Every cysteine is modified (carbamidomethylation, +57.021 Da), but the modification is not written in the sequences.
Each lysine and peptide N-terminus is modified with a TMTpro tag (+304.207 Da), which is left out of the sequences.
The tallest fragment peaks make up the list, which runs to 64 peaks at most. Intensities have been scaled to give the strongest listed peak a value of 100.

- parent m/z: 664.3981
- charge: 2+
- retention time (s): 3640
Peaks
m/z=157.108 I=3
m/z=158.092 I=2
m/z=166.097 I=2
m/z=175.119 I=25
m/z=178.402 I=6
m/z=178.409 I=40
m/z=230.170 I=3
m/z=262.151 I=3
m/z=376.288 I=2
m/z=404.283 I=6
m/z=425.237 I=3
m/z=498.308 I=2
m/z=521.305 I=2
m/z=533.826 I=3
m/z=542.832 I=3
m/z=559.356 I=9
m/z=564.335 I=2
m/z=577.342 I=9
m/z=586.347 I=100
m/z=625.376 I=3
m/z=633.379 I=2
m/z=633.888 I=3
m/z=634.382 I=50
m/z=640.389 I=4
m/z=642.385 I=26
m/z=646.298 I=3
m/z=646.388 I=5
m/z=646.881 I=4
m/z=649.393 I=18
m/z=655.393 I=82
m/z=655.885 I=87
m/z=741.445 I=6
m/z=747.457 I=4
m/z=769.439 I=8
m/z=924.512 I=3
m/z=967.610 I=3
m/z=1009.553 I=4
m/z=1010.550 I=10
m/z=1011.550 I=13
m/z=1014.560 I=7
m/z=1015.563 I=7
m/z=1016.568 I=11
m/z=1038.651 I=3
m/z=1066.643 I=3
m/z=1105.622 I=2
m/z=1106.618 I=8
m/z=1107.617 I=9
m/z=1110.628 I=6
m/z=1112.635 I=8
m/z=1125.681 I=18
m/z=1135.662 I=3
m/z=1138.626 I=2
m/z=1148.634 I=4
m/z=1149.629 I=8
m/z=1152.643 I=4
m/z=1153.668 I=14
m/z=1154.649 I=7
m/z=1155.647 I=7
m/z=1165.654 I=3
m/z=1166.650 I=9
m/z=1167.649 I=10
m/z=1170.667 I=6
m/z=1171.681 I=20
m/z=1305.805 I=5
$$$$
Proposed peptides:
  VLTEIIASR and a sodium ion in place of a proton (+21.982 Da), position not fixed by the fragments (35%)
  other (65%)
Precursor neutral mass: 1326.782 Da
Identified fragments: {"y1-18": 157.11, "y1-17": 158.09, "y1": 175.12, "y2": 262.15, "a1": 376.29, "b1": 404.28, "y5": 559.36, "precursor-18^2+": 655.39, "precursor-17^2+": 655.89, "a4": 741.45, "b4": 769.44, "y8": 924.51, "a7": 1038.65, "b7": 1066.64, "a8": 1125.68, "b8-18": 1135.66, "b8": 1153.67}

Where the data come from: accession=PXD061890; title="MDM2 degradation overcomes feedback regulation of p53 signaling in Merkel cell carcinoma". The specimen is from Homo sapiens. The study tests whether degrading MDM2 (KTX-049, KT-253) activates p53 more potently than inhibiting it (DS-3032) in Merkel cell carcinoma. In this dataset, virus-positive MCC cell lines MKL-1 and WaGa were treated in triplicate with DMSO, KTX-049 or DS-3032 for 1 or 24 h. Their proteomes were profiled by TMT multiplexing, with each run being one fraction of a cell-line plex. Protease for the digest: trypsin. Spectra from Orbitrap Fusion Lumos, fragmentation method HCD.